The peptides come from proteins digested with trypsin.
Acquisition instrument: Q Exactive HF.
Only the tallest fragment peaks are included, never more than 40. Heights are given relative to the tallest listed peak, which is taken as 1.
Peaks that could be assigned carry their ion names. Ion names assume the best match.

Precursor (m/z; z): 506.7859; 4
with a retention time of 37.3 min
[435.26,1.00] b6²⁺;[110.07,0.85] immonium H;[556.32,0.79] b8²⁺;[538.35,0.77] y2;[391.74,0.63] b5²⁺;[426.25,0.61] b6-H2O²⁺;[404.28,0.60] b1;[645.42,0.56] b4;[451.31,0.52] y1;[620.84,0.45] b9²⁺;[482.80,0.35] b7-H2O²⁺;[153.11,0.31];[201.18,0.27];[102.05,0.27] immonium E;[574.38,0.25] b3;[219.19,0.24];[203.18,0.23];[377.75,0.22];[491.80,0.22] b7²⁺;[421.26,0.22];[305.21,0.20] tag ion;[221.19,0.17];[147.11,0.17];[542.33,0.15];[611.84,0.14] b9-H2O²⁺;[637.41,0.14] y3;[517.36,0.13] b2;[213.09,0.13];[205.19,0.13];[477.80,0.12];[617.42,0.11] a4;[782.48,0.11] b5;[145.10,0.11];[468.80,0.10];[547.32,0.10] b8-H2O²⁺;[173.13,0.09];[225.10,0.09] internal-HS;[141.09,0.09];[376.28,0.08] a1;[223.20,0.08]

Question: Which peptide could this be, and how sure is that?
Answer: (itraq8)-VLGAHSLEEM(ox)VSK(itraq8)
Assignment confidence: 99%

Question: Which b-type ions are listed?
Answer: b1, b2, b3, b4, b5, b6, b7, b8 and b9.

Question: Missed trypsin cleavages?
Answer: No missed sites.